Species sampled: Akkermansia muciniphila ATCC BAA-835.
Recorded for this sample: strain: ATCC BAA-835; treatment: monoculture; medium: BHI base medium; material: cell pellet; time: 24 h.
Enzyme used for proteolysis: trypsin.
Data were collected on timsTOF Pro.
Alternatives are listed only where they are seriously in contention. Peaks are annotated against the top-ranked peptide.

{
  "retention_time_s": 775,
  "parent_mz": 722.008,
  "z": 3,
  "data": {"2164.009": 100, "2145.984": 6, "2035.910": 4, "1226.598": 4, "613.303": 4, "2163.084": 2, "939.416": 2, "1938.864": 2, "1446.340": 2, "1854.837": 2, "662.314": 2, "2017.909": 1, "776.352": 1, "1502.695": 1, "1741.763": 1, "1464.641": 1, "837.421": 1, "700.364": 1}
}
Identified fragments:
700.364	y5
837.421	y6 +H
613.303	y9++ +PQY
1502.695	y12 +GGY
1938.864	y16
2035.910	y17 +P
662.314	b6
776.352	b8 +GG
939.416	b9 +Y
1464.641	b13
1741.763	b15 +YN
1854.837	b16 +I
2017.909	b17 +Y
2164.009	prec
Possible identities:
  KPYTGN(deam)GGYPQYHYNIYK	probable
Modifications: deamidation on N6; Matched intensity: 89%; Cleavages seen: 10 of 17; Taxon: Akkermansia muciniphila; Neutral mass: 2163.002 Da; Order taken from the database: Y3-N6, P10-Y12, Y14-N15